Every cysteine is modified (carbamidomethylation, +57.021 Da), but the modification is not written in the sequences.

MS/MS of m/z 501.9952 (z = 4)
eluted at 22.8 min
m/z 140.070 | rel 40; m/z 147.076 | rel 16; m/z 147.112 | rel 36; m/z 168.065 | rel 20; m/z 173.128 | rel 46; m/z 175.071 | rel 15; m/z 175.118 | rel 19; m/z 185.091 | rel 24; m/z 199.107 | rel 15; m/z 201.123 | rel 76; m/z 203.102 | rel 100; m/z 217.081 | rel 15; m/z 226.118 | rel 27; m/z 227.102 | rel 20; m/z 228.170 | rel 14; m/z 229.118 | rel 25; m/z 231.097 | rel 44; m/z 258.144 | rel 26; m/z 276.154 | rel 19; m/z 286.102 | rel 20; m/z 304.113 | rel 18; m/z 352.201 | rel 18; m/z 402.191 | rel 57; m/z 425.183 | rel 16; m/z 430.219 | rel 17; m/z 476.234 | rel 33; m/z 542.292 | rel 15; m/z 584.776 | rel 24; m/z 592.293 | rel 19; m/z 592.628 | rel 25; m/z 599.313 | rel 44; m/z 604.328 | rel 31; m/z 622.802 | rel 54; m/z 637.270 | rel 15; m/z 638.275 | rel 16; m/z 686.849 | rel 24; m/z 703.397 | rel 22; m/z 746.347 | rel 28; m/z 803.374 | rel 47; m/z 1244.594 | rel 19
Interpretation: TESSEVKPEDAEVKAEEK
How sure: confident
Close rivals: none found
Elemental formula: C83H137N21O36; Calculated mass: 2003.9535 Da; Explained intensity: 44%; Organism: Sparus aurata; Precursor neutral mass: 2003.952 Da; Residues whose order the peaks leave open: T1-E2, S3-V6, P8-E12
Fragment matches: 147.112 -> y1, 203.102 -> y3^2, 231.097 -> b2, 258.144 -> y2-H2O, 276.154 -> y2, 286.102 -> int ESS-H2O, 304.113 -> int ESS, 352.201 -> y6^2, 476.234 -> y4, 592.293 -> y16^3, 592.628 -> y16^3 13C, 604.328 -> y5, 622.802 -> y11^2, 686.849 -> y12^2, 703.397 -> y6, 1244.594 -> y11

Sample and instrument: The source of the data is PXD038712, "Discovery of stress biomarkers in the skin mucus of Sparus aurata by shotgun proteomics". Sample source (organism): Sparus aurata. Recorded for this sample: material: skin mucus; treatment: hypoxia. The digesting enzyme was trypsin. Instrument: Q Exactive.